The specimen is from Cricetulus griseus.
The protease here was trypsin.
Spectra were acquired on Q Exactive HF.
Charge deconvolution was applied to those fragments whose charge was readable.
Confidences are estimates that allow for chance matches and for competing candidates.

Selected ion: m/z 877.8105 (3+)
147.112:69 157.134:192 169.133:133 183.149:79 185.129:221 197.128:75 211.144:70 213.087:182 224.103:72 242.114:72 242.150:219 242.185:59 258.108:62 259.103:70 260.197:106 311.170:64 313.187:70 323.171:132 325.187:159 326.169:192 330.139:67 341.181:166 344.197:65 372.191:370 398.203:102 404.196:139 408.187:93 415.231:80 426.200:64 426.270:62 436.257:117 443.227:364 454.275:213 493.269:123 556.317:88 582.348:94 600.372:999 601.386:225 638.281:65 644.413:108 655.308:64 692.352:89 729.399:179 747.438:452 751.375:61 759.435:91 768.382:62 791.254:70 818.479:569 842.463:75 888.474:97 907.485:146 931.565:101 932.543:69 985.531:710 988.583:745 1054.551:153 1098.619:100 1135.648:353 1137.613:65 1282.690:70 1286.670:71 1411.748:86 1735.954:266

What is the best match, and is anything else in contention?
IAGSNPDLKPVQEFFGLAFPGSVLK
Assignment confidence: 99%

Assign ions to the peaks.
600.372 (y6); 988.583 (y10); 818.479 (y8); 747.438 (y7); 443.227 (b5); 1135.648 (y11); 1735.954 (y16); 185.129 (b2); 242.150 (b3); 157.134 (a2); 326.169 (internal PDL); 213.087 (internal PD); 341.181 (internal PGSV); 325.187 (internal PVQ); 907.485 (b17²⁺); 169.133 (internal PV-CO); 260.197 (y2); 931.565 (y9); 1411.748 (y13); 415.231 (a5); 197.128 (internal PV); 224.103 (internal PGS-H2O); 242.114 (internal PGS); 259.103 (internal GSN); 147.112 (y1); 330.139 (internal AGSN); 638.281 (b7-NH3); 655.308 (b7); 311.170 (b4-H2O); 426.200 (b5-NH3); 768.382 (b8); 258.108 (internal QE); 751.375 (b8-NH3); 242.185 (y2-H2O)

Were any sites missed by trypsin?
There are none.